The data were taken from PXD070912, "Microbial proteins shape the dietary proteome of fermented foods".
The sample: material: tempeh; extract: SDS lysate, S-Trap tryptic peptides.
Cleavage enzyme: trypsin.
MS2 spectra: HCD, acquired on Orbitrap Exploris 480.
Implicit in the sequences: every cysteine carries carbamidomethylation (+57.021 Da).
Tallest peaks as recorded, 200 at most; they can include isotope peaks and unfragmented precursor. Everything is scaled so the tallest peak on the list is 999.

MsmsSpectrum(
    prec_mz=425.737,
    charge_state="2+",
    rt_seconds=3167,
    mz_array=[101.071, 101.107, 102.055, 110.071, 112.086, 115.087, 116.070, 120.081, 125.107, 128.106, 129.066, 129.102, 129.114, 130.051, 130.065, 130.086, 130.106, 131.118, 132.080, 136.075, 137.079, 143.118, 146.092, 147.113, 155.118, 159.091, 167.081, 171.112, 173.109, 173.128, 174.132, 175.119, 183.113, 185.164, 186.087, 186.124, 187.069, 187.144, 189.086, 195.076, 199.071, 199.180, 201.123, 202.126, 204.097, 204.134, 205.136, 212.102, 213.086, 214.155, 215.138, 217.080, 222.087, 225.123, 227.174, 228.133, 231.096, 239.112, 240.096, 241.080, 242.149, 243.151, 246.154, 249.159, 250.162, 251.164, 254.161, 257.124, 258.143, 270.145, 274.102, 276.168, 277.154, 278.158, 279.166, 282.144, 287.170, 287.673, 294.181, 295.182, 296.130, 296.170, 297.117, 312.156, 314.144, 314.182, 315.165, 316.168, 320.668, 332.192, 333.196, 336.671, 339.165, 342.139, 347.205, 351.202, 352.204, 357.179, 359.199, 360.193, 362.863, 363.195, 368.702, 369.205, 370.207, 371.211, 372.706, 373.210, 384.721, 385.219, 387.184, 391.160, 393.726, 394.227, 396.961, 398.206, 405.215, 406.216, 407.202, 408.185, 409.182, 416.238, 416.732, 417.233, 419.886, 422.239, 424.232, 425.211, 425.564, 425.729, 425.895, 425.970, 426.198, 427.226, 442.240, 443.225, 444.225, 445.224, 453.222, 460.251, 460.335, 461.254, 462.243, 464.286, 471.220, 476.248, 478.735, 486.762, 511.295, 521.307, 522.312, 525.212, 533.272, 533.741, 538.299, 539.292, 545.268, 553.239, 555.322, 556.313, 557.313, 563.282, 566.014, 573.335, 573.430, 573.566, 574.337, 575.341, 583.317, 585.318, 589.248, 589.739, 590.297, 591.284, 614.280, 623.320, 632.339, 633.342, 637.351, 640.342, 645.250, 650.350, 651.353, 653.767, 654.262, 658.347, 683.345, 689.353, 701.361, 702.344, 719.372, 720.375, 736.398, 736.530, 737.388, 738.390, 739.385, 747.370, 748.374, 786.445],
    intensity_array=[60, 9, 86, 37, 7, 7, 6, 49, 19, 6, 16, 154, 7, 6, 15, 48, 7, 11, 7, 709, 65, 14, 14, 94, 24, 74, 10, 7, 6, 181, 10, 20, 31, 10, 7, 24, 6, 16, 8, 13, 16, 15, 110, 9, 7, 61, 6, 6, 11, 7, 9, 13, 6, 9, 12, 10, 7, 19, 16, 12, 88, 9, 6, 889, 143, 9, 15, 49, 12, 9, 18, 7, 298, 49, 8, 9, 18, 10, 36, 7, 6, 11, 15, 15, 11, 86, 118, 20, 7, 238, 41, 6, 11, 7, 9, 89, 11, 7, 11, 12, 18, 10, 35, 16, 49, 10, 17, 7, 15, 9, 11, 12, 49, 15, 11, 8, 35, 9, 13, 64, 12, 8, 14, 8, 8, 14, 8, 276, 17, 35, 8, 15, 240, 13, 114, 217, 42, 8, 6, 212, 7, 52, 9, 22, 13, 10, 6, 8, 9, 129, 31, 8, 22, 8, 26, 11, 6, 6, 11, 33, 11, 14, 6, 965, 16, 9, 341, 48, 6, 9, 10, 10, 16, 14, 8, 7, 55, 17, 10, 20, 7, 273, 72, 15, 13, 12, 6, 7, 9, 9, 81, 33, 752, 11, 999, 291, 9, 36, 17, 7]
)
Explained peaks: y1 +K (147.113) | y2 +F (294.181) | y3 +G (351.202) | y4 +L (464.286) | y5 +G (521.307) | y6 +E (650.350) | y7 +S (737.388) | b2 +LS (201.123) | b4 +EG (387.184) | y1-H2O (129.102) | y1-NH3 (130.086) | y2-H2O (276.168) | y2-NH3 (277.154) | y6-H2O (632.339) | y7-H2O (719.372) | y7-H2O 2+ (360.193) | b2-H2O (183.113) | b3-H2O (312.156) | a2 (173.128) | p-H2O 2+ (416.732) | int GLG (228.133) | int SEG (274.102) | int EGLG (357.179) | immonium K (101.107) | immonium E (102.055) | immonium F (120.081) | a2 iso1 (174.132) | b2 iso1 (202.126) | y2-NH3 iso1 (278.158) | y2 iso1 (295.182) | y3 iso1 (352.204) | p-H2O 2+ iso1 (417.233) | y5 iso1 (522.312) | y6-H2O iso1 (633.342) | y6 iso1 (651.353) | y7-H2O iso1 (720.375) | y7 iso1 (738.390)
Best candidate: LSEGLGFK (confident)
PTMs: none
Chemical formula: C39H63N9O12
Calculated mass: 849.4596 Da
Intensity explained: 31%
Precursor neutral mass: 849.459 Da
Stretches of unproven order: none